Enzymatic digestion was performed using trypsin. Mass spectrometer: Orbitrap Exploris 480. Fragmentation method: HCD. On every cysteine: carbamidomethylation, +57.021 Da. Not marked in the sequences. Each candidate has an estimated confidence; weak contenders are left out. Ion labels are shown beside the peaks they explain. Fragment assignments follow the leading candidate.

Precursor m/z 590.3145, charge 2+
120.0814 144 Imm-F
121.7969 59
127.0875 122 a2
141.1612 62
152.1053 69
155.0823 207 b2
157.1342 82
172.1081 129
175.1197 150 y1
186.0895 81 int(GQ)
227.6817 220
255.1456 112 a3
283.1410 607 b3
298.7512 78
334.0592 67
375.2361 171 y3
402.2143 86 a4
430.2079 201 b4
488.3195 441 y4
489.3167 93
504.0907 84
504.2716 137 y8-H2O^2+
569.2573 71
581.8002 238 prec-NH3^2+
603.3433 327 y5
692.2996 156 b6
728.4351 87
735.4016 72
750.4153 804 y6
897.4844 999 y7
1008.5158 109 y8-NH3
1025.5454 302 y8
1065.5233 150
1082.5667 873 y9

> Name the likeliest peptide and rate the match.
{"PGQFFDLSIR": "99%"}

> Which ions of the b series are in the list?
b2, b3, b4 and b6.

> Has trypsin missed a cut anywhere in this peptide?
The peptide contains none.

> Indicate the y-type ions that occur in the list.
y1, y3, y4, y5, y6, y7, y8 and y9.

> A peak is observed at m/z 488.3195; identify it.
The ion observed at m/z 488.3195 is y4. It represents the last 4 residues (LSIR), charge 1+.